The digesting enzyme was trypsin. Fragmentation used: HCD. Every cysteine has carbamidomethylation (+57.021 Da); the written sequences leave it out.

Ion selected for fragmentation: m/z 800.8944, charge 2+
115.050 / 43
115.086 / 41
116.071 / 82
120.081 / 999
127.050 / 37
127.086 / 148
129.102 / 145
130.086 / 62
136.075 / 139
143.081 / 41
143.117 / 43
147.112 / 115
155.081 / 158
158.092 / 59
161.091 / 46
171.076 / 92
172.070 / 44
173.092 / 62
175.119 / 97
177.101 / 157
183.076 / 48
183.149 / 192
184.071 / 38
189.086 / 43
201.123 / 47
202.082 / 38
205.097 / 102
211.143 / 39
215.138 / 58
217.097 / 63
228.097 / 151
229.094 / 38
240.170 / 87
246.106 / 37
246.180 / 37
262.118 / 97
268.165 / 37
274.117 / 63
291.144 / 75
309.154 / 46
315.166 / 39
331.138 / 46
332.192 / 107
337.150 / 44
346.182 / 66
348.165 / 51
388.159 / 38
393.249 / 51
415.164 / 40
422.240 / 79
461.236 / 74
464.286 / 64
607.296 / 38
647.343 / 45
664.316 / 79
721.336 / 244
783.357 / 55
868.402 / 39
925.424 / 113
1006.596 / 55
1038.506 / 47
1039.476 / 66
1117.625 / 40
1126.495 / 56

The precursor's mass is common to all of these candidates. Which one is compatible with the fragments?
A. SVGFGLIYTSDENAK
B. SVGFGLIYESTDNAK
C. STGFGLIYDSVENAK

C. b and y ions matched in the spectrum: 3 for A, 2 for B and 8 for C.

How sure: 99%
Ions assigned:
147.112: y1+
332.192: y3+
461.236: y4+
647.343: y6+
925.424: y8+
1038.506: y9+
189.086: b2+
246.106: b3+
129.102: y1-H2O+
130.086: y1-NH3+
201.123: y2-NH3+
315.166: y3-NH3+
171.076: b2-H2O+
228.097: b3-H2O+
161.091: a2+
262.118: int(GFG)
120.081: immonium F
136.075: immonium Y